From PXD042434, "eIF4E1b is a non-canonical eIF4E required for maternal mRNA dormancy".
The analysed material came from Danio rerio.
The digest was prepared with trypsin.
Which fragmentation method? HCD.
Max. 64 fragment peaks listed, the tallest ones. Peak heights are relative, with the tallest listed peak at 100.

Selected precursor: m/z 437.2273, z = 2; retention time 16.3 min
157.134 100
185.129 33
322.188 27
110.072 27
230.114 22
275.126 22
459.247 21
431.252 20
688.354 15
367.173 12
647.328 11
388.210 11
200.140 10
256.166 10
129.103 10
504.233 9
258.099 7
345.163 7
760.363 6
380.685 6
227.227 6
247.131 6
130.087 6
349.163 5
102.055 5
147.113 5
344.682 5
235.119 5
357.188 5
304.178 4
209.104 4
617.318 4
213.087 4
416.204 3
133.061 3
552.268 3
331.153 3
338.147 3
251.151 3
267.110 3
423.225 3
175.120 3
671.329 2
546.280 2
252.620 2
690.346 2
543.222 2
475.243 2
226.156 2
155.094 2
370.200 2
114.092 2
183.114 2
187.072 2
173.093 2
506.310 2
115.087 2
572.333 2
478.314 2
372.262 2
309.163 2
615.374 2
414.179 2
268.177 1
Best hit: IAHEFEK
Match confidence: very high, 98%
Chemical formula: C40H60N10O12 | Precursor error: +0.9 ppm | Matched intensity: 50% | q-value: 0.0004 | Protein: Lactamase, beta (lactb, Q503N1) | Residues: 520-526 | Protein's organism: Danio rerio
Explained peaks: immonium E = 102.055, immonium H = 110.072, y1-H2O = 129.103, y1-NH3 = 130.087, y1 = 147.113, a2 = 157.134, b2 = 185.129, int AH = 209.104, int HE = 267.110, b3-H2O = 304.178, b3 = 322.188, int AHE = 338.147, y5(2+) = 345.163, y6(2+) = 380.685, int HEF = 414.179, y3 = 423.225, int HEFE = 543.222, y4 = 552.268, y6 = 760.363